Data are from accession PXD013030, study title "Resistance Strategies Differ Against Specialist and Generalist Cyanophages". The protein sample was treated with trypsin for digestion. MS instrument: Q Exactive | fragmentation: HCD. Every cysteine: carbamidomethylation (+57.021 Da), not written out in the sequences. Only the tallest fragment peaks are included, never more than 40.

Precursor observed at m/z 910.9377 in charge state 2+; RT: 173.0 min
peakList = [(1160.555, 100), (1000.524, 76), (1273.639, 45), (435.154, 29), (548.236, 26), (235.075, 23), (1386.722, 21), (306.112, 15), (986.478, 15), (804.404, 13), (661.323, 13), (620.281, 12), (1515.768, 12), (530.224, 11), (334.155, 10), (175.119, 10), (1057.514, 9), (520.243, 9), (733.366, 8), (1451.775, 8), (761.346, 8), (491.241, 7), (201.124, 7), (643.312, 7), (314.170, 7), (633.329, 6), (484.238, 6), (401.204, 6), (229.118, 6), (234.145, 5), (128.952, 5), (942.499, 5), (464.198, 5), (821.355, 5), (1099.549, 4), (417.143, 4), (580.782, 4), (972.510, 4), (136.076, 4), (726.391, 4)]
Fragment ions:
ion	m/z
y1 +R	175.119
y4 +QGM	491.241
y5 +E	620.281
y6 +I	733.366
y7 +A	804.404
y9 +PV	1000.524
y10 +C	1160.555
y10(2+)	580.782
y11 +I	1273.639
y12 +L	1386.722
y13 +E	1515.768
b2 +M[+15.9949]S	235.075
b3 +A	306.112
b4 +E	435.154
b5 +L	548.236
b6 +I	661.323
b7 +C	821.355
b4-18	417.143
b5-64	484.238
b5-18	530.224
b6-18	643.312
a5	520.243
a6	633.329
internal AEL	314.170
internal SAEL	401.204
Best match: M[+15.9949]SAELICPVAIEQGMR
ID confidence: secure, 98%
Chemical formula: C75H129N21O25S3
Theoretical neutral mass: 1819.8631 Da
Explained intensity: 83%
Neutral mass: 1819.861 Da
Stretches of unproven order: M1-S2, P8-V9, Q13-M15